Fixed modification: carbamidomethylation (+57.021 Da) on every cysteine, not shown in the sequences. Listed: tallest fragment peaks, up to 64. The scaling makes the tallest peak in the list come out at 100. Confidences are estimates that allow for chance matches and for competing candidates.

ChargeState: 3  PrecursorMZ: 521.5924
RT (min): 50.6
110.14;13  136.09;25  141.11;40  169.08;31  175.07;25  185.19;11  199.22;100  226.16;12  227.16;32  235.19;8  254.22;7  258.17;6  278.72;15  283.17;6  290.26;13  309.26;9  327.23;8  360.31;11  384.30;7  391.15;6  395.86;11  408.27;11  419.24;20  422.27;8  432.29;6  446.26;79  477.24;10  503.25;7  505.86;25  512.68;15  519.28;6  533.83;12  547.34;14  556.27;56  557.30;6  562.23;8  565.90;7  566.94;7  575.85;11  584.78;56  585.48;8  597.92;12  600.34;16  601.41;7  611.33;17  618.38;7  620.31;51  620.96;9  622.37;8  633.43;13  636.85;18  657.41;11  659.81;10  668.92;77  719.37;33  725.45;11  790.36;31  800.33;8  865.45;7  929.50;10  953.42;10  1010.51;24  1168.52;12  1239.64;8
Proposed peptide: LIPAGTGYAYHQ(deam)DR, very strong, 99%
Mods: deamidation on Q12
Molecular formula: C70H103N19O22
Calculated mass: 1561.7525 Da
Mass error: +1.8 ppm
Bond coverage: 12 of 13
Measured neutral mass: 1561.755 Da
Fragment ions:
mz,ion
110.14,Imm-H
136.09,Imm-Y
175.07,y1
199.22,a2
227.16,b2
278.72,y4²⁺
290.26,y2
360.31,y5²⁺
395.86,y6²⁺
419.24,y3
446.26,y12³⁺
477.24,y7²⁺
505.86,y8²⁺
547.34,y9-H2O²⁺
556.27,y4
557.30,y4 M+1
575.85,y10-H2O²⁺
584.78,y10²⁺
611.33,y11-H2O²⁺
620.31,y11²⁺
659.81,y12-H2O²⁺
668.92,y12²⁺
719.37,y5
725.45,y13²⁺
790.36,y6
953.42,y7
1010.51,y8
1168.52,y10
1239.64,y11

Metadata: This sample is of Salmonella phage SPN3US origin. Conditions of this sample: material: cells; medium: M9CA medium with glucose. Peptides were generated by digestion with trypsin. Acquired on Orbitrap Fusion Lumos. Fragments were measured at unit resolution, so match them within 0.5 m/z.